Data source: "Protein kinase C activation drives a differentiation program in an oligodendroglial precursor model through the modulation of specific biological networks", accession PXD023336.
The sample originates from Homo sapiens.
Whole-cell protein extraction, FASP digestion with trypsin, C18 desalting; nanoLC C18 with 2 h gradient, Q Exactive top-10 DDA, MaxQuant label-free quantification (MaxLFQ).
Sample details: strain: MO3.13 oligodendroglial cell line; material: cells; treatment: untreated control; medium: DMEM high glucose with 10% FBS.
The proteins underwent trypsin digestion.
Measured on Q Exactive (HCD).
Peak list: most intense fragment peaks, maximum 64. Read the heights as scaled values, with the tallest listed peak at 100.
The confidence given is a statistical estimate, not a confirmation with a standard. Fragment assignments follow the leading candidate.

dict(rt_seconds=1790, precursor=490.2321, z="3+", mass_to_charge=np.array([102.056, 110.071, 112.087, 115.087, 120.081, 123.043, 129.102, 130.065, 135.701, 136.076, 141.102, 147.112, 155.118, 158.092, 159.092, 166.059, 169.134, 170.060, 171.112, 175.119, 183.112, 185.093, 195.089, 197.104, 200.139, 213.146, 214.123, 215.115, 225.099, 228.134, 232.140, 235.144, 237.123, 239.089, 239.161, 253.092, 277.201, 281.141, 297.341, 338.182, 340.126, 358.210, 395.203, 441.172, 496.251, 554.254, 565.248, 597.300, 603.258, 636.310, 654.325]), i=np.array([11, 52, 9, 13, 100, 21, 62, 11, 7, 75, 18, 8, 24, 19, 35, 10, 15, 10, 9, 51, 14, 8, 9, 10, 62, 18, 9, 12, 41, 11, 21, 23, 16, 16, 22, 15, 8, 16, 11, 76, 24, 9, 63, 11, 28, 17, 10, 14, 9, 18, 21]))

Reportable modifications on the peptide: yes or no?
The answer is no.

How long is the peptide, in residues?
13 residues long.

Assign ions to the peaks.
175.12 = y1+, 232.14 = y2+, 395.20 = y3+, 496.25 = y4+, 597.30 = y5+, 654.33 = y6+, 228.13 = b2+, 158.09 = y1-NH3+, 215.12 = y2-NH3+, 636.31 = y6-H2O+, 200.14 = a2+, 197.10 = int. SH-CO, 225.10 = int. SH, 253.09 = int. HD, 338.18 = int. ISH, 340.13 = int. SHD, 441.17 = int. SHDT, 110.07 = H immonium, 112.09 = R-NH3 immonium, 120.08 = F immonium, 136.08 = Y immonium

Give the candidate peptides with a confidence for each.
NISHDTFGTTYGR
Match probability: 99%